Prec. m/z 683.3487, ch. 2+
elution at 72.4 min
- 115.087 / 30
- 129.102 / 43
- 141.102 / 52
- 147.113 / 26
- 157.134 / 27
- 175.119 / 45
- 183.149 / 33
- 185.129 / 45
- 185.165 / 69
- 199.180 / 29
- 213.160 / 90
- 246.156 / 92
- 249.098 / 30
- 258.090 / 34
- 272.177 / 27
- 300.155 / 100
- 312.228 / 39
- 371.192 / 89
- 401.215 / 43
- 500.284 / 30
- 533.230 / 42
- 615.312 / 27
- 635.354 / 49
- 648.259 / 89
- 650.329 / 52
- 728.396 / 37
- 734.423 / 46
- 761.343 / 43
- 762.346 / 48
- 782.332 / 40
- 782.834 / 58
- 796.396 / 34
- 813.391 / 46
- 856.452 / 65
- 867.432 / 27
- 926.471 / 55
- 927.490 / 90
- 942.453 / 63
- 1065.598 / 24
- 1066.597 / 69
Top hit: IASSDSAVEALFR - moderate
Measured neutral mass: 1364.683 Da
Labelled peaks: a2 at 157.134 | y1 at 175.119 | b2 at 185.129 | y5 at 635.354 | y6 at 734.423

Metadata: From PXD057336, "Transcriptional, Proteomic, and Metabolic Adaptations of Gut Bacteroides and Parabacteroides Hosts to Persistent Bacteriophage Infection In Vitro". Protein digestion was performed with trypsin. For these measurements the instrument was Orbitrap Exploris 480 and fragmentation was done by HCD.